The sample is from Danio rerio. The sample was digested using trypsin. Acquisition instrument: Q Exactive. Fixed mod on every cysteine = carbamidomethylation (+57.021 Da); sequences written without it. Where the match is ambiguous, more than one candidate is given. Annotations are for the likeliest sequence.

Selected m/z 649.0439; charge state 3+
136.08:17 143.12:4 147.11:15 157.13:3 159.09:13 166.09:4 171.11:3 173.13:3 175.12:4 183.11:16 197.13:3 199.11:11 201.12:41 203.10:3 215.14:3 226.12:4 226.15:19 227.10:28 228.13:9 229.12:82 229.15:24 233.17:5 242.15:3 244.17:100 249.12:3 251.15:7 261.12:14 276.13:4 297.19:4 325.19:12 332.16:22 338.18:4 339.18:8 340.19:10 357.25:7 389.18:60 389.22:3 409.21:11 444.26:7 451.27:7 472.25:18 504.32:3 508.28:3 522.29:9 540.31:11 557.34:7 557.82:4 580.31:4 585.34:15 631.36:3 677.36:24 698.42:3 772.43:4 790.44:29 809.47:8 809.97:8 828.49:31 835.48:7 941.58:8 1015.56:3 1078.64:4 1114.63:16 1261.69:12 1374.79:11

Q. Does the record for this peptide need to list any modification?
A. None.

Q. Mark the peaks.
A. 147.11 [y1]; 244.17 [y2]; 357.25 [y3]; 504.32 [y4]; 828.49 [y8]; 941.58 [y9]; 1078.64 [y10]; 809.47 [y15²⁺]; 229.12 [b2]; 226.15 [y2-H2O]; 201.12 [a2]; 226.12 [internal-PAG]; 228.13 [internal-AGV]; 325.19 [internal-PAGV]; 338.18 [internal-SLH]; 340.19 [internal-PEI]; 451.27 [internal-ISLH]; 472.25 [internal-PAGVF]; 585.34 [internal-PAGVFI]; 677.36 [internal-PEISLH]; 809.97 [y15²⁺+i]

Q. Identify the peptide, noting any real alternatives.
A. IDVPEISLHLPAGVFIPK
Match confidence: 99%

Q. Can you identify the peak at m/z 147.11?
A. Assignment for m/z 147.11: y1, i.e. the last residue (K), charge 1+.